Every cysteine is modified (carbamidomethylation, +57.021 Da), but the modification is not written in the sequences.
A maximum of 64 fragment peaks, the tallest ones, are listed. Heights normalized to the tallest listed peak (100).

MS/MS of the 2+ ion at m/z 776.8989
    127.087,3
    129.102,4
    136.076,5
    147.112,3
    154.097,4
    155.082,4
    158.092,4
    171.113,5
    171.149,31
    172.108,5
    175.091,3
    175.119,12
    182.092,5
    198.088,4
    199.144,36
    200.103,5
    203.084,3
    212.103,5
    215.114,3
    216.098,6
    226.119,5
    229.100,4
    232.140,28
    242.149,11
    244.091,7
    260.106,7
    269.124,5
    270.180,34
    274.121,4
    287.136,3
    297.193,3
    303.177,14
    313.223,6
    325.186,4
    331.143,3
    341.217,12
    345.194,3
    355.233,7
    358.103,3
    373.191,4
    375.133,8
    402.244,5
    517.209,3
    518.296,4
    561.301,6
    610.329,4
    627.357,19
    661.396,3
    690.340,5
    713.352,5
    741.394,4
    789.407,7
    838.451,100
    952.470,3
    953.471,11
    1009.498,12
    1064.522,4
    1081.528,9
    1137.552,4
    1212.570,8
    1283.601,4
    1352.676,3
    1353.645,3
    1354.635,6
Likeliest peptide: VVAAMQDPNPQVAGR
Confidence: 99%
Alternative assignments: n/a
Mods: none | Formula: C65H109N21O21S | Error: +0.3 ppm | Matched intensity: 77% | Bond coverage: 12 of 14 | Protein's organism: Proteus mirabilis | Measured neutral mass: 1551.783 Da | Stretches of unproven order: P10-Q11
Fragment ions:
    127.087,3 n/a
    129.102,4 n/a
    136.076,5 n/a
    147.112,3 n/a
    154.097,4 n/a
    155.082,4 n/a
    158.092,4 y1-17
    171.113,5 int VA
    171.149,31 a2
    172.108,5 n/a
    175.091,3 int AM-28
    175.119,12 y1
    182.092,5 n/a
    198.088,4 n/a
    199.144,36 b2
    200.103,5 n/a
    203.084,3 int AM
    212.103,5 int PN
    215.114,3 y2-17
    216.098,6 int QD-28
    226.119,5 int PQ
    229.100,4 n/a
    232.140,28 y2
    242.149,11 int VAA
    244.091,7 int QD
    260.106,7 int MQ
    269.124,5 n/a
    270.180,34 b3
    274.121,4 int AAM
    287.136,3 n/a
    297.193,3 n/a
    303.177,14 y3
    313.223,6 a4
    325.186,4 int PQV
    331.143,3 int AMQ
    341.217,12 b4
    345.194,3 n/a
    355.233,7 n/a
    358.103,3 n/a
    373.191,4 int VAAM
    375.133,8 int MQD
    402.244,5 y4
    517.209,3 n/a
    518.296,4 n/a
    561.301,6 n/a
    610.329,4 y6-17
    627.357,19 y6
    661.396,3 n/a
    690.340,5 n/a
    713.352,5 n/a
    741.394,4 y7
    789.407,7 n/a
    838.451,100 y8
    952.470,3 n/a
    953.471,11 y9
    1009.498,12 n/a
    1064.522,4 y10-17
    1081.528,9 y10
    1137.552,4 n/a
    1212.570,8 y11
    1283.601,4 y12
    1352.676,3 n/a
    1353.645,3 n/a
    1354.635,6 y13
Probable second peptide in the scan: QASQQGYVETLDGR (2+), giving 200.103 b2, 287.136 b3, 690.340 y6, 789.407 y7, 952.470 y8, 1009.498 y9, 1137.552 y10

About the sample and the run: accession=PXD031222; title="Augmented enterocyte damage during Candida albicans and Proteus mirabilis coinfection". Species listed for the study: Candida albicans and Proteus mirabilis HI4320. The sample: strain: HI4320; medium: KBM cell culture medium; treatment: none (unconditioned medium); time: 5 h. Enzyme: trypsin. MS instrument: Q Exactive HF.